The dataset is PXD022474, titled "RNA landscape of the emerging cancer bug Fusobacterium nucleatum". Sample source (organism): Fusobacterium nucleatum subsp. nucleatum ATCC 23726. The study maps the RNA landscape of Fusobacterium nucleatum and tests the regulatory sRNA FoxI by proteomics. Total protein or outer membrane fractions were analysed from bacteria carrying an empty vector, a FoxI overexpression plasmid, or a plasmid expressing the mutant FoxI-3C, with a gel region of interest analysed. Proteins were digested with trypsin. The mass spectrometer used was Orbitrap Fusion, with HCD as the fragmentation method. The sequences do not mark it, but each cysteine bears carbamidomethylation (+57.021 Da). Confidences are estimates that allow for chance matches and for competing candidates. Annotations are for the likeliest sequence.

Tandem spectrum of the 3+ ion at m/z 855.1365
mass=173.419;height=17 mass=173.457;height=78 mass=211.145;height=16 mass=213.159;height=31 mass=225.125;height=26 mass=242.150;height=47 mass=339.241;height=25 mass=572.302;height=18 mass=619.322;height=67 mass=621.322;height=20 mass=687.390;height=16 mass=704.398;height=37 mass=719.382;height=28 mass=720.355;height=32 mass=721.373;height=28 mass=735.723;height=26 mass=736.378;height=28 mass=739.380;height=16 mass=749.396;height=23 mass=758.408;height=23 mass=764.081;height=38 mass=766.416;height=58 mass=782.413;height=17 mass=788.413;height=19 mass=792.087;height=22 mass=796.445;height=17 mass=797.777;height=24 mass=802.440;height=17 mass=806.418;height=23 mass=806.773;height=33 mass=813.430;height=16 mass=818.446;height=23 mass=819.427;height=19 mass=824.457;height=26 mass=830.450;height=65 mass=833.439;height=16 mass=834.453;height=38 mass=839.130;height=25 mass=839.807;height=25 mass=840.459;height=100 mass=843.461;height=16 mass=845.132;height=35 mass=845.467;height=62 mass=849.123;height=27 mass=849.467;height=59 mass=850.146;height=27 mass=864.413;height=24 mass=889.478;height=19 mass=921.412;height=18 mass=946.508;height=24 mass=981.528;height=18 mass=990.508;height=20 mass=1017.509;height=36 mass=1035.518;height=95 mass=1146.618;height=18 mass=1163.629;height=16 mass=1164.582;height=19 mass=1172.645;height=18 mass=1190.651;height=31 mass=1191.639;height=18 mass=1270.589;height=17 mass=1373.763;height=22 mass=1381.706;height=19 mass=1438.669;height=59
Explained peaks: 1035.52 is y10 | 1163.63 is y11 | 1373.76 is y13 | 687.39 is y13++ | 719.38 is b7 | 889.48 is b9 | 1190.65 is b12 | 864.41 is y8-NH3 | 1017.51 is y10-H2O | 1172.65 is b12-H2O | 849.12 is prec-H2O+++ | 849.47 is prec-NH3+++ | 242.15 is int AIG | 339.24 is int PLK
Possible identities:
1. RSAIGSFLGTLSPLKPGDLGAQIVK with a calcium ion in place of two protons (+37.947 Da); the site is not settled, probability 40%
2. none of these, probability 60%
Neutral mass: 2562.388 Da